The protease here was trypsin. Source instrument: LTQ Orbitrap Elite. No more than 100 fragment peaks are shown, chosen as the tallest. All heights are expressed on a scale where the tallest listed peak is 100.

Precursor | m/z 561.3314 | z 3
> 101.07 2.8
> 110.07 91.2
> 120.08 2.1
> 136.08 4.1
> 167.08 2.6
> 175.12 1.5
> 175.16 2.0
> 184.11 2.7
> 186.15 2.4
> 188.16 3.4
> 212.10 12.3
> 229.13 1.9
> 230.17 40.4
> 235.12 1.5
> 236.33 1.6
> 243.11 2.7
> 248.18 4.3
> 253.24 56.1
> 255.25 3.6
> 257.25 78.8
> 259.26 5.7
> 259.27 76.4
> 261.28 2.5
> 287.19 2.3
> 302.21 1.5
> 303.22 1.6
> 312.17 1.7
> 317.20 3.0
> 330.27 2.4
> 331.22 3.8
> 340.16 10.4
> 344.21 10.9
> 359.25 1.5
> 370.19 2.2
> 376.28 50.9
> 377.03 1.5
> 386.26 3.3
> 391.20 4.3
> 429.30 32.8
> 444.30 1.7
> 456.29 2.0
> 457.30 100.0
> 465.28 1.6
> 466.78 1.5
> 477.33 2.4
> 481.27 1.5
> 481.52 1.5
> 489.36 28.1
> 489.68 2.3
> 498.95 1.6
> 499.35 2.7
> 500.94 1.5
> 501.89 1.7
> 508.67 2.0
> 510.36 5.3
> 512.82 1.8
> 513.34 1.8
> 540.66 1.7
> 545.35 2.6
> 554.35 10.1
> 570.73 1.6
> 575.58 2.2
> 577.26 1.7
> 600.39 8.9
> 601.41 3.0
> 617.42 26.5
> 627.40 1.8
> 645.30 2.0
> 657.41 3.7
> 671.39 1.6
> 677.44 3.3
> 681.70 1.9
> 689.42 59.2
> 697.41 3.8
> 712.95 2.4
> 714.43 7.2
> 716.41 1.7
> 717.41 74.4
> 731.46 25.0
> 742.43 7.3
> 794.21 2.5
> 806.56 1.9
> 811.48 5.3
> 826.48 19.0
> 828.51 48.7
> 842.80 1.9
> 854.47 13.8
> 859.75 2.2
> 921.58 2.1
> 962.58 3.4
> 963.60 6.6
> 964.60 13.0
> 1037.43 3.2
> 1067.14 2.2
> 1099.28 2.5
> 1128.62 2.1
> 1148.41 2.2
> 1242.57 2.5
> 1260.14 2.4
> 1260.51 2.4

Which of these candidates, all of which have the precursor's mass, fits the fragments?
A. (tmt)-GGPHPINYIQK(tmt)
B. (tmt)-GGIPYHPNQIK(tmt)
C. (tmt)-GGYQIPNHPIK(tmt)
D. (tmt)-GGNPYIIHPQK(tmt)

Choose B, (tmt)-GGIPYHPNQIK(tmt). Series b and y, matched ions: 4 for A, 11 for B, 4 for C and 4 for D.

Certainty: 0.99
Fragment annotation: Q immonium 101.07, H immonium 110.07, Y immonium 136.08, internal PN-CO 184.11, internal PN 212.10, intact tag 230.17, internal HP 235.12, internal NQ 243.11, b1 287.19, internal PNQ 340.16, b2 344.21, y1-NH3 359.25, y1 376.28, a3 429.30, b3 457.30, y2 489.36, b4 554.35, y3-NH3 600.39, y3 617.42, a5 689.42, y4-NH3 714.43, b5 717.41, y4 731.46, y5-NH3 811.48, a6 826.48, y5 828.51, b6 854.47